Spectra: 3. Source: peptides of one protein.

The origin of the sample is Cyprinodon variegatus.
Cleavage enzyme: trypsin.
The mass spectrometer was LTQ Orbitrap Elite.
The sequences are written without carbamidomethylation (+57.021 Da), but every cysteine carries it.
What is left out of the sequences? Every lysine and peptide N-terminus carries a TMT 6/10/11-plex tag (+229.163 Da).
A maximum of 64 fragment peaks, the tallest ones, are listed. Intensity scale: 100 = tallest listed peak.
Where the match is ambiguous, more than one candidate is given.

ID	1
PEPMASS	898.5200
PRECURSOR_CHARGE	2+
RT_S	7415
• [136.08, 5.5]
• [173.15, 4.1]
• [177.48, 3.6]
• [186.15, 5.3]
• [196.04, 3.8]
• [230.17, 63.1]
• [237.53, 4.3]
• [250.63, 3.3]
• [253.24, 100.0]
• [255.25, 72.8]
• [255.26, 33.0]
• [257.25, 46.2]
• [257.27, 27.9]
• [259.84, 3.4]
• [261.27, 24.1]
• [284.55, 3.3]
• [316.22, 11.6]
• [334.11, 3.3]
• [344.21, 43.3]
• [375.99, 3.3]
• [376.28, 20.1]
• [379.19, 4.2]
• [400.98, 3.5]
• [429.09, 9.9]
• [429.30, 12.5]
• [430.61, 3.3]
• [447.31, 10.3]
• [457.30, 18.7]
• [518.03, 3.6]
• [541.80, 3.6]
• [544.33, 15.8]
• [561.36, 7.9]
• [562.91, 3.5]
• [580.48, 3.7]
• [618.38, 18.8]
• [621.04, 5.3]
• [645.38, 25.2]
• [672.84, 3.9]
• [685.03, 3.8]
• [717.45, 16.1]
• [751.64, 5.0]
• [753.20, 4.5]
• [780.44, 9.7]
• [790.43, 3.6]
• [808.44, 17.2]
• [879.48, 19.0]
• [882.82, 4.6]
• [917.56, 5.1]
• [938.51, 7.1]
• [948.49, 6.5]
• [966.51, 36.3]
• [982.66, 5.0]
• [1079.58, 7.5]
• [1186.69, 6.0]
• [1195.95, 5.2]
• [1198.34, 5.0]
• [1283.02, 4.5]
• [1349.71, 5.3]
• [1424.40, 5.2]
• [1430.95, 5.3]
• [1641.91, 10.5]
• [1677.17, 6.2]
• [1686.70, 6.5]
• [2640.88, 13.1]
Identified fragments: 376.28 -> y1 +K; 447.31 -> y2 +A; 561.36 -> y3 +N; 618.38 -> y4 +G; 717.45 -> y5 +V; 917.56 -> y7 +SI; 344.21 -> b1 +N; 457.30 -> b2 +L; 544.33 -> b3 +S; 645.38 -> b4 +T; 808.44 -> b5 +Y; 879.48 -> b6 +A; 966.51 -> b7 +S; 790.43 -> b5-H2O; 948.49 -> b7-H2O; 316.22 -> a1; 429.30 -> a2; 780.44 -> a5; 938.51 -> a7; 136.08 -> immonium Y; 230.17 -> whole tag
Best candidate: NLSTYASIVGNAK
Estimated probability: 99%

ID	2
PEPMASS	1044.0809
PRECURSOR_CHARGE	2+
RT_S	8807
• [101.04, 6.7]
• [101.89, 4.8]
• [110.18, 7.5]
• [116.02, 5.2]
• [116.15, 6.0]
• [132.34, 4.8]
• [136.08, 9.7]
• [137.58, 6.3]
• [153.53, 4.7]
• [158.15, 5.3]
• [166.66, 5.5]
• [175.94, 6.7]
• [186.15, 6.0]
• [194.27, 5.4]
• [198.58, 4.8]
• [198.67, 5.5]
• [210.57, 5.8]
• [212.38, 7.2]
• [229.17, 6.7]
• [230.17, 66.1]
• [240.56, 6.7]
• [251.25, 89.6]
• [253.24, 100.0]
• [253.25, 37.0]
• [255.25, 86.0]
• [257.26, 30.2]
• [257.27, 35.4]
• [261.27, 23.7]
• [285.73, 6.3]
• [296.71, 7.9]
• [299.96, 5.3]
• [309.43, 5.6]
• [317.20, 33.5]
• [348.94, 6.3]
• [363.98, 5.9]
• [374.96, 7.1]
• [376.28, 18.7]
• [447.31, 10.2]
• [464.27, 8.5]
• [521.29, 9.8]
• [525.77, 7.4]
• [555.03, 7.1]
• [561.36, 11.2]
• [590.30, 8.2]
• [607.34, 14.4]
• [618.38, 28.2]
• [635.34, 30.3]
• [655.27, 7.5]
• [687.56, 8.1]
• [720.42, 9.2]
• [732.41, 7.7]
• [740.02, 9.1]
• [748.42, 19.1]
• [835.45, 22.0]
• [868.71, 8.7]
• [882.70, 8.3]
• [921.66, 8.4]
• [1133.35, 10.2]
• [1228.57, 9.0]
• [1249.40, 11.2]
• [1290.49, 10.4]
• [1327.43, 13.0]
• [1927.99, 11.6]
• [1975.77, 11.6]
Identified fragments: 376.28 -> y1 +K; 447.31 -> y2 +A; 561.36 -> y3 +N; 618.38 -> y4 +G; 317.20 -> b1 +S; 464.27 -> b2 +F; 521.29 -> b3 +G; 635.34 -> b4 +N; 748.42 -> b5 +L; 835.45 -> b6 +S; 607.34 -> a4; 720.42 -> a5; 136.08 -> immonium Y; 230.17 -> whole tag
Best candidate: SFGNLSTYASIVGNAK
Estimated probability: 99%

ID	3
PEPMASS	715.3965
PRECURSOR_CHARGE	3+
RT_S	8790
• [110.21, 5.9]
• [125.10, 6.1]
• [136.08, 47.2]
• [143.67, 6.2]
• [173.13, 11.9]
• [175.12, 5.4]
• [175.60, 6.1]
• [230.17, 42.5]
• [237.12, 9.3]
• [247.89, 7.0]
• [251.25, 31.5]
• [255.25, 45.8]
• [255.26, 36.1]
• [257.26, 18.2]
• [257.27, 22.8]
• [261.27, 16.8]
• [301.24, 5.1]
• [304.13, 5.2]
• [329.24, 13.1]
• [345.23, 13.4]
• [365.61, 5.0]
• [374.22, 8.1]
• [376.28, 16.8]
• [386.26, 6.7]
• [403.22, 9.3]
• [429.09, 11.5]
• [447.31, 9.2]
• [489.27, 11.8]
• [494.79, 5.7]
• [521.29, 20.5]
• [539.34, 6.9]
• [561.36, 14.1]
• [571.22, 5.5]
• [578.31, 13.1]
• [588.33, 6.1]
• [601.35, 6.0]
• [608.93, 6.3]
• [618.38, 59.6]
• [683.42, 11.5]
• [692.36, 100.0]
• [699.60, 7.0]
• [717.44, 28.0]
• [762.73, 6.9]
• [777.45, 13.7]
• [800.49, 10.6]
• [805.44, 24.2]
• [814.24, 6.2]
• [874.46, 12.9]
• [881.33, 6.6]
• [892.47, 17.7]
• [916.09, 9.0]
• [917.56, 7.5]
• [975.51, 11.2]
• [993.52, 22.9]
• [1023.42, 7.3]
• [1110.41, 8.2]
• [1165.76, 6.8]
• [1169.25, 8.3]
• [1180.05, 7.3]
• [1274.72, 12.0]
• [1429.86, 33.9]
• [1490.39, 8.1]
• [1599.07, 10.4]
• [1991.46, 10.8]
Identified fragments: 376.28 -> y1 +K; 447.31 -> y2 +A; 561.36 -> y3 +N; 618.38 -> y4 +G; 717.44 -> y5 +V; 917.56 -> y7 +SI; 374.22 -> b2 +GS; 521.29 -> b3 +F; 578.31 -> b4 +G; 692.36 -> b5 +N; 805.44 -> b6 +L; 892.47 -> b7 +S; 993.52 -> b8 +T; 601.35 -> y4-NH3; 874.46 -> b7-H2O; 975.51 -> b8-H2O; 777.45 -> a6; 136.08 -> immonium Y; 230.17 -> whole tag
Best candidate: GSFGNLSTYASIVGNAK
Estimated probability: 99%

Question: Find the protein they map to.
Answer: Hemoglobin subunit epsilon 1 (A0A3Q2GKV3).

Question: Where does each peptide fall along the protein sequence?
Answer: GSFGNLSTYASIVGNAK (44-60), SFGNLSTYASIVGNAK (45-60), NLSTYASIVGNAK (48-60).

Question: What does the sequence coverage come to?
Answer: 17 of 148 residues covered (11%).